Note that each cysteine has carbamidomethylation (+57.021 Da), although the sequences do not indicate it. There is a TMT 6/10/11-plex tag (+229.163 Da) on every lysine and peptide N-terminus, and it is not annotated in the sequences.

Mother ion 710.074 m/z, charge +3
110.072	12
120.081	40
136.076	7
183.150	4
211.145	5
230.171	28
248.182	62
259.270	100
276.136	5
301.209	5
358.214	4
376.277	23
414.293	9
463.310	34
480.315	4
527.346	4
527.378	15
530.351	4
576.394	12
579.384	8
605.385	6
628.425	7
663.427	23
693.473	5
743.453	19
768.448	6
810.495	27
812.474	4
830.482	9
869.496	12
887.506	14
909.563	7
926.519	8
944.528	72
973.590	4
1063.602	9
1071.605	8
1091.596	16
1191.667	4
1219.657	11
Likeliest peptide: AILTDSGGFQVFSLSK (high)
Modifications: only the fixed ones
Molecular formula: C92[13C]8H160N20[15N]2O28
Explained intensity: 63%
Cleavages seen: 15 of 15
From protein: Queuine tRNA-ribosyltransferase (tgt, O32053)
Position in protein: 92-107
Taxon: Bacillus subtilis
Observed mass: 2127.200 Da
What each peak is:
110.072	12 (none)
120.081	40 (immonium F)
136.076	7 (none)
183.150	4 (none)
211.145	5 (none)
230.171	28 (whole tag)
248.182	62 (none)
259.270	100 (none)
276.136	5 (int(FQ))
301.209	5 (b1)
358.214	4 (none)
376.277	23 (y1)
414.293	9 (b2)
463.310	34 (y2)
480.315	4 (none)
527.346	4 (none)
527.378	15 (b3)
530.351	4 (none)
576.394	12 (y3)
579.384	8 (none)
605.385	6 (none)
628.425	7 (b4)
663.427	23 (y4)
693.473	5 (none)
743.453	19 (b5)
768.448	6 (none)
810.495	27 (y5)
812.474	4 (b6-H2O)
830.482	9 (b6)
869.496	12 (b7-H2O)
887.506	14 (b7)
909.563	7 (y6)
926.519	8 (b8-H2O)
944.528	72 (b8)
973.590	4 (none)
1063.602	9 (a9)
1071.605	8 (none)
1091.596	16 (b9)
1191.667	4 (a10)
1219.657	11 (b10)

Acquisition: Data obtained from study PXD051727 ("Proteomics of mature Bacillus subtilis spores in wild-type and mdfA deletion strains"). The sample was prepared from Bacillus subtilis PY79. Recorded for this sample: strain: PY79; material: mature spores; extract: high pH reversed-phase peptide fraction; fraction: 8. Digested with trypsin. Which instrument? Orbitrap Fusion.